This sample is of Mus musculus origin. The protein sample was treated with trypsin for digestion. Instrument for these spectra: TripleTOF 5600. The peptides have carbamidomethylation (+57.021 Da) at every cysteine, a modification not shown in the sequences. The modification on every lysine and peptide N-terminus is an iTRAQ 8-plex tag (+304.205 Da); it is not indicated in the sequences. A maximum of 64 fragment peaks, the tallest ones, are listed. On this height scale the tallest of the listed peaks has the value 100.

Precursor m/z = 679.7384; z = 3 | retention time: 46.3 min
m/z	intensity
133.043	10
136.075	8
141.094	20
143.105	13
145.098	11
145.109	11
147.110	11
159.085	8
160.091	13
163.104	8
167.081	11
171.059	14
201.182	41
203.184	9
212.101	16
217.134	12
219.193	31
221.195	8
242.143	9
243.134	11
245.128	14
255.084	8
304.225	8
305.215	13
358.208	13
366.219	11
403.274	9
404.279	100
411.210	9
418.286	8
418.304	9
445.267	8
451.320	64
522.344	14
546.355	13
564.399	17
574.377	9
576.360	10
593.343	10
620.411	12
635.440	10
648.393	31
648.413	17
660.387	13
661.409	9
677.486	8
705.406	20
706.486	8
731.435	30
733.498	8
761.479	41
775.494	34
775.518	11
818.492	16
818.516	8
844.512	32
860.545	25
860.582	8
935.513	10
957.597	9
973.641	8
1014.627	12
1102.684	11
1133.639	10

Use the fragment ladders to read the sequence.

The precursor has m/z 679.7384 and charge 3+, which gives a neutral mass of 2036.193 Da.

The y ladder begins at 19.018 (water plus a proton) and is read from the C-terminus:
y1 451.320: +432.302 = K(+304.21)
y2 564.399: +113.079 = L/I
y4 775.494: +211.095 = a gap that may be N + P (this step gives no order)
y5 935.513: +160.019 = C(+57.02)
MH+ minus the last y ion: 1101.69 = residues left unassigned

We read the b series from the N-terminus, starting from a proton (1.007):
b1 404.279: +403.272 = V with the terminal +304.21
b3 648.393: +244.114 = a gap that may be F + P, or L/I + M (this step gives no order)
b4 761.479: +113.086 = L/I
b5 860.545: +99.066 = V
b6 973.641: +113.096 = L/I
b7 1102.684: +129.043 = E

Sequence with mass gaps: V{244.114}LVLEC{211.095}LK. Read L as L or I.

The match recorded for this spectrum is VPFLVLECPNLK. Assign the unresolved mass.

- PF: calculated 244.121, observed 244.114
- PN: calculated 211.096, observed 211.095
Total: 2036.195 Da calculated, 2036.193 Da from the precursor.

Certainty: firm, 99%
Interpreted peaks: y1 = 451.320 | y2 = 564.399 | y4 = 775.494 | y5 = 935.513 | b1 = 404.279 | b3 = 648.393 | b4 = 761.479 | b5 = 860.545 | b6 = 973.641 | b7 = 1102.684 | y3-17 = 661.409 | a3 = 620.411 | int(PFL) = 358.208 | Imm-C(cam) = 133.043